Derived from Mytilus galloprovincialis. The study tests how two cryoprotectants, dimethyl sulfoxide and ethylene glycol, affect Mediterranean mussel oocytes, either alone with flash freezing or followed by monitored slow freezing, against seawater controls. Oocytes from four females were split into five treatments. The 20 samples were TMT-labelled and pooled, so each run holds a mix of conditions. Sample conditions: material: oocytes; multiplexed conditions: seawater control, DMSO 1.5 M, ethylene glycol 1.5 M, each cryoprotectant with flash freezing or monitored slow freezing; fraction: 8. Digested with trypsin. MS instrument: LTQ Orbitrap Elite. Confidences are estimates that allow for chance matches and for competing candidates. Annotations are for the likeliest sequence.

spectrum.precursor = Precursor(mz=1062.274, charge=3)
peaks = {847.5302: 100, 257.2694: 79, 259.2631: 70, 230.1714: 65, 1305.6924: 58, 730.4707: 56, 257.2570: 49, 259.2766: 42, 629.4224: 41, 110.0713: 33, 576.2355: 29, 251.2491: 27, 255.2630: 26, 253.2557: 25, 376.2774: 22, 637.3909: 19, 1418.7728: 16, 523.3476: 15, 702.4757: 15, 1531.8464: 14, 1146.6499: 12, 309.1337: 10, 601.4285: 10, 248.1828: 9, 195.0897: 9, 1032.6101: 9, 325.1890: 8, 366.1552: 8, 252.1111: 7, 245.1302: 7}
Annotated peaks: 376.2774 is y1, 523.3476 is y2, 637.3909 is y3, 847.5302 is y5, 1032.6101 is y7, 1146.6499 is y8, 629.4224 is b4, 730.4707 is b5, 1305.6924 is b10, 1418.7728 is b11, 601.4285 is a4, 702.4757 is a5, 195.0897 is int. GH, 245.1302 is int. PF, 252.1111 is int. HN, 309.1337 is int. GHN, 325.1890 is int. PLN, 366.1552 is int. GHNG, 576.2355 is int. PFTDD, 110.0713 is imm(H), 230.1714 is tag ion
First choice: ATVK(tmt)TPFTDDIILSIGHNGQPLNFK(tmt) (confidence 0.90)
Backbone bonds with an ion: 10 of 24
Neutral mass: 3183.800 Da